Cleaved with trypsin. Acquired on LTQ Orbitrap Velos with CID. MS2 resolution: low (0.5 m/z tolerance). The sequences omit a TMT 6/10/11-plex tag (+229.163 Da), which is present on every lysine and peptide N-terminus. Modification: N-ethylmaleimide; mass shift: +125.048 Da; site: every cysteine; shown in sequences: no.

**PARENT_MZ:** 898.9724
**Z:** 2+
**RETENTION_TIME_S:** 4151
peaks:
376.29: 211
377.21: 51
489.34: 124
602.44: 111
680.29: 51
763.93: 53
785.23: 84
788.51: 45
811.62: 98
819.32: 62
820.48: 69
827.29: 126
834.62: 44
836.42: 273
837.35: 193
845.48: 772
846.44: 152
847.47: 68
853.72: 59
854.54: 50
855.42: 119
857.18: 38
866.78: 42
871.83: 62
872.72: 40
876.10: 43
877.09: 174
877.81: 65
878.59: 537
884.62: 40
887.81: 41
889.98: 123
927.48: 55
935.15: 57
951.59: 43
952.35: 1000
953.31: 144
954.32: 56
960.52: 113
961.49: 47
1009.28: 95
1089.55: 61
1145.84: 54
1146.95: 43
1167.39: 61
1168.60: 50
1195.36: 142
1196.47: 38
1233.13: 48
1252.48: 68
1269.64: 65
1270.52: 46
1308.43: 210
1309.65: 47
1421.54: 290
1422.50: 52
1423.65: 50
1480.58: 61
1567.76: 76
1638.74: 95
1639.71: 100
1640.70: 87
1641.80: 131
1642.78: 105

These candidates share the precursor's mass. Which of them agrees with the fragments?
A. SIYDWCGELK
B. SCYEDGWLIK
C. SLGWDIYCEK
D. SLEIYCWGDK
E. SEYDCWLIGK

Option B: SCYEDGWLIK.

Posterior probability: 0.99
Marked peaks:
| m/z | ion |
|---|---|
| 376.29 | y1 |
| 377.21 | y1 M+1 |
| 489.34 | y2 |
| 602.44 | y3 |
| 680.29 | a3 |
| 788.51 | y4 |
| 819.32 | b4-H2O |
| 837.35 | b4 |
| 845.48 | y5 |
| 846.44 | y5 M+1 |
| 889.98 | precursor-H2O++ |
| 952.35 | b5 |
| 953.31 | b5 M+1 |
| 960.52 | y6 |
| 961.49 | y6 M+1 |
| 1009.28 | b6 |
| 1089.55 | y7 |
| 1167.39 | a7 |
| 1195.36 | b7 |
| 1196.47 | b7 M+1 |
| 1308.43 | b8 |
| 1421.54 | b9 |
| 1422.50 | b9 M+1 |
| 1480.58 | y9 |